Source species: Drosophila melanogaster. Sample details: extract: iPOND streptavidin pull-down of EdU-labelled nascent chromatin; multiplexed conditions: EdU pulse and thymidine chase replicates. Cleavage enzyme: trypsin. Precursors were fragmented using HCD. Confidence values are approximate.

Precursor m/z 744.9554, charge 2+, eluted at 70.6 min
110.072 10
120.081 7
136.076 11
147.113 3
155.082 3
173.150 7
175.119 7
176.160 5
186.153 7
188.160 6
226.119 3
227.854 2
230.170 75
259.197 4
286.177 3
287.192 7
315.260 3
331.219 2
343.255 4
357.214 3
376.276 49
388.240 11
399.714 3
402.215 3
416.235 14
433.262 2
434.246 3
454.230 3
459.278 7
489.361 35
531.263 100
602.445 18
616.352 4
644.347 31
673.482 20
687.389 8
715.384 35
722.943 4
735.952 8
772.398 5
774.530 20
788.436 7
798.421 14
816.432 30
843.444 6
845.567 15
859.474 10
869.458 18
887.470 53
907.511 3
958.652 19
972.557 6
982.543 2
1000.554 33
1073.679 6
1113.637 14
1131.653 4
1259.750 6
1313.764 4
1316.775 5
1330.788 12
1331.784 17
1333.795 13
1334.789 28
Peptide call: [+229.1629]-GEDLATAILK[+229.1629]
ID confidence: 0.99
Elemental formula: C61[13C]8H119N13[15N]2O20 | Calculated mass: 1487.8965 Da | Mass error: -0.2 ppm | Bonds covered: 9 of 9 | From protein: Transitional endoplasmic reticulum ATPase TER94 (TER94, Q7KN62) | Protein positions: 6-15 | Taxon: Drosophila melanogaster | Precursor neutral mass: 1487.896 Da | Stretches of unproven order: none
Fragment matches: 230.170 -> whole tag | 259.197 -> a1 | 286.177 -> internal-LAT | 287.192 -> b1 | 357.214 -> internal-LATA | 376.276 -> y1 | 388.240 -> a2 | 416.235 -> b2 | 489.361 -> y2 | 531.263 -> b3 | 602.445 -> y3 | 616.352 -> a4 | 644.347 -> b4 | 673.482 -> y4 | 687.389 -> a5 | 715.384 -> b5 | 735.952 -> parent-18^2+ | 774.530 -> y5 | 788.436 -> a6 | 798.421 -> b6-18 | 816.432 -> b6 | 845.567 -> y6 | 859.474 -> a7 | 869.458 -> b7-18 | 887.470 -> b7 | 958.652 -> y7 | 972.557 -> a8 | 982.543 -> b8-18 | 1000.554 -> b8 | 1073.679 -> y8 | 1113.637 -> b9